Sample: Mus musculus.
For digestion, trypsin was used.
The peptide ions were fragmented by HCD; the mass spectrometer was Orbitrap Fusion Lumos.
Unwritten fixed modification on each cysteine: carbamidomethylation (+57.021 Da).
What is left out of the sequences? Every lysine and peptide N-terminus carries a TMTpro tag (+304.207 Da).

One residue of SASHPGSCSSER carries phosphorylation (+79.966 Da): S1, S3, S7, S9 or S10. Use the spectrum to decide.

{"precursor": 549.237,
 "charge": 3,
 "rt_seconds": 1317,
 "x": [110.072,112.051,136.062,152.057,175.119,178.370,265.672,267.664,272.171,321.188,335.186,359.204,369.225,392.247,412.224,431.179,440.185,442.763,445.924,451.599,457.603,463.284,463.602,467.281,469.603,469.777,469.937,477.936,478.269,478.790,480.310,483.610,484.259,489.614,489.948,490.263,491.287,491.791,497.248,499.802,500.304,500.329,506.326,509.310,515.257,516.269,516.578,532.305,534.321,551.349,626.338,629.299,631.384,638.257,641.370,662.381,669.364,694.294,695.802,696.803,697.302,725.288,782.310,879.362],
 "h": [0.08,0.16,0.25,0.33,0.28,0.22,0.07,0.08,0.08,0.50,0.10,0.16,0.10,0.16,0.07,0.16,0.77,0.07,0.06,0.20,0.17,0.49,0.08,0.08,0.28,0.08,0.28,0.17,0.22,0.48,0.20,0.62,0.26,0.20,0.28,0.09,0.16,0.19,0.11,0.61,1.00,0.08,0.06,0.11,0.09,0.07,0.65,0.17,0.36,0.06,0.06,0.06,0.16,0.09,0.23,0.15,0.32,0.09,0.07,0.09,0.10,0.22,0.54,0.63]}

Placement on S3 fits b1 at 392.247 and b2 at 463.284; placement on S1 does not. With the modification on S3 there is a fit to y8^2+ at 440.185, y7 at 782.310 and y8 at 879.362; with it on S7 there is not. The modification must be on S3, not on S9, to fit y8^2+ at 440.185, y7 at 782.310 and y8 at 879.362. The modified site is S3, giving SAS[+79.9663]HPGSCSSER.

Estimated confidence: 99%
Interpreted peaks:
mz,ion
440.185,y8^2+
516.578,precursor-H3PO4^3+
879.362,y8
782.310,y7
463.284,b2
669.364,b4-H3PO4
175.119,y1
725.288,y6
532.305,b3-H3PO4
392.247,b1
431.179,y8-H2O^2+
335.186,b4-H3PO4^2+
638.257,y5
110.072,imm. H
412.224,b6-H3PO4^2+